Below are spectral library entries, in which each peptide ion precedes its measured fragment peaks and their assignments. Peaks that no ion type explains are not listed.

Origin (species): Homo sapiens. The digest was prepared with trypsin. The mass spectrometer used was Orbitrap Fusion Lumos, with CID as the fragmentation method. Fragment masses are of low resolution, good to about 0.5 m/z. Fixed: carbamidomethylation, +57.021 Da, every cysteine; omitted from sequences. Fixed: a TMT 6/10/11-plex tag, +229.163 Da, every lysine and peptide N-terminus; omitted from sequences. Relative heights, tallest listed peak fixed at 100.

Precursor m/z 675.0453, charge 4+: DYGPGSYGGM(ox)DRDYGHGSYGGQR
417.3 : 15 "y4"
431.4 : 20 "y8^2"
541.6 : 69 "y10^2"
565.4 : 24 "b3"
566.4 : 8 "b3 13C"
580.3 : 18 "y5"
667.4 : 19 "y6"
719.5 : 14 "b5"
724.4 : 54 "y7"
725.4 : 23 "y7 13C"
788.5 : 12 "b6-H2O"
806.5 : 17 "b6"
807.5 : 6 "b6 13C"
809.2 : 100 "b13^2"
865.2 : 41 "y16^2"
919.2 : 63 "b15^2"
Posterior probability: 99%